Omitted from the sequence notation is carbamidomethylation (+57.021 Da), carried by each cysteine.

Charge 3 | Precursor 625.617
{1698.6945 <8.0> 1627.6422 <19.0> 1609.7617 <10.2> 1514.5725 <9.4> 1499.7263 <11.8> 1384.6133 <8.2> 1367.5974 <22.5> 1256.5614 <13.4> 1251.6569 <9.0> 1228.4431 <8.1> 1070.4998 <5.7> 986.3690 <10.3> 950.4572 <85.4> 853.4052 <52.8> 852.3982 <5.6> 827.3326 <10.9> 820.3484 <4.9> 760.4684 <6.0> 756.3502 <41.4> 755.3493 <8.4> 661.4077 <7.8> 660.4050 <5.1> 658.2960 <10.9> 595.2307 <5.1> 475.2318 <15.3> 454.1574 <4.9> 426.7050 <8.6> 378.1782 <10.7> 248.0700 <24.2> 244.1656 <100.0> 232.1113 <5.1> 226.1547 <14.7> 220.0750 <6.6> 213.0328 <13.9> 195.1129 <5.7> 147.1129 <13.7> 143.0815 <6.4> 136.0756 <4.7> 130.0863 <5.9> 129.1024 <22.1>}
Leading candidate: SCQSTIQHLCSDVDPK, probability 0.90
PTMs: only the fixed ones
Monoisotopic mass: 1873.8298 Da
Share of listed intensity explained: 34%
Bonds covered: 6 of 15
Protein match: Golgi apparatus protein 1 (NEMVEDRAFT_v1g81294, A7RHA9)
Residues: 774-789
Measured neutral mass: 1873.829 Da
Peak assignments:
- y2, 244.17
- b2, 248.07
- y1-18, 129.10
- y2-18, 226.15
- y1, 147.11
- y13, 1499.73
- y14-18, 1609.76
- a2, 220.08
- y1-17, 130.09
- y9, 1070.50
- y7, 820.35

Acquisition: Organism: Nematostella vectensis. Proteins were subjected to digestion with trypsin. Which instrument? Q Exactive. Charge deconvolution was applied to those fragments whose charge was readable.